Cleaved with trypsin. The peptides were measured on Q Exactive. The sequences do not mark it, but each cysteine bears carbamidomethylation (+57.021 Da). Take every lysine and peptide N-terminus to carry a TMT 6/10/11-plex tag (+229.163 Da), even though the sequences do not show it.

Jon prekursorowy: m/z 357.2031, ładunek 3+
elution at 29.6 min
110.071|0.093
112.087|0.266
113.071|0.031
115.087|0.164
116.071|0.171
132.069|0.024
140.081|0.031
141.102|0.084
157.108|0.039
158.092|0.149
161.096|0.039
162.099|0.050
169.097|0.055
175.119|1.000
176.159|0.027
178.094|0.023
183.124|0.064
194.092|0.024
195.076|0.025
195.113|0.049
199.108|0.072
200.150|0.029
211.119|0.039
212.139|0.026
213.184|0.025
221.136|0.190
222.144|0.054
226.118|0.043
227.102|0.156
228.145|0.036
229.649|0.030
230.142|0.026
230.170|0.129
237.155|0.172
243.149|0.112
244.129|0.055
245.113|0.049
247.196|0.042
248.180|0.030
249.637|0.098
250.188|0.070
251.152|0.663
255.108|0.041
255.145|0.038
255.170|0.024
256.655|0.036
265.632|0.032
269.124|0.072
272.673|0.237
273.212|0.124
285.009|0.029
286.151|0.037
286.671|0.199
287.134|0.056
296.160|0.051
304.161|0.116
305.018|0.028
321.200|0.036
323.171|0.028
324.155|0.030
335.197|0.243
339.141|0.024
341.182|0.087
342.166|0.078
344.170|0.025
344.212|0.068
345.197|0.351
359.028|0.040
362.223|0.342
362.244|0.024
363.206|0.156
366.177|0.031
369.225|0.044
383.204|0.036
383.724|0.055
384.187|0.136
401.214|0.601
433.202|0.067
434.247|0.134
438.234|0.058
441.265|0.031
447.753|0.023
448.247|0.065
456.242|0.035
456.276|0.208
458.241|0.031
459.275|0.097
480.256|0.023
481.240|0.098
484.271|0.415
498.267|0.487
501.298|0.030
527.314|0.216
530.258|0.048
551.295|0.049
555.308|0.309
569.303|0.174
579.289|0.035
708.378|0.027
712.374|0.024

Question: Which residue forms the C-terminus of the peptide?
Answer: Arginine, R.

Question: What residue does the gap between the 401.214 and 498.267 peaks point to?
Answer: The spacing comes out at 97.053. That corresponds to proline (P), residue mass 97.053.

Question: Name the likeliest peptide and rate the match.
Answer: DRAPPER (confidence 0.99)

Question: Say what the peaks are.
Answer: 175.119 y1 +R; 304.161 y2 +E; 401.214 y3 +P; 498.267 y4 +P; 249.637 y4^2; 569.303 y5 +A; 363.206 y6^2 +R; 345.197 b1 +D; 501.298 b2 +R; 251.152 b2^2; 286.671 b3^2 +A; 335.197 b4^2 +P; 383.724 b5^2 +P; 448.247 b6^2 +E; 157.108 y1-18; 158.092 y1-17; 286.151 y2-18; 287.134 y2-17; 383.204 y3-18; 384.187 y3-17; 480.256 y4-18; 481.240 y4-17; 551.295 y5-18; 708.378 y6-17; 484.271 b2-17; 555.308 b3-17; 141.102 AP-28 internal; 169.097 AP internal; 195.113 PP internal; 199.108 PE-28 internal; 200.150 RA-28 internal; 227.102 PE internal; 228.145 RA internal; 324.155 PPE internal; 112.087 immonium R-17; 230.170 whole tag

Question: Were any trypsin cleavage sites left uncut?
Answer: Number missed: 1, directly after R2.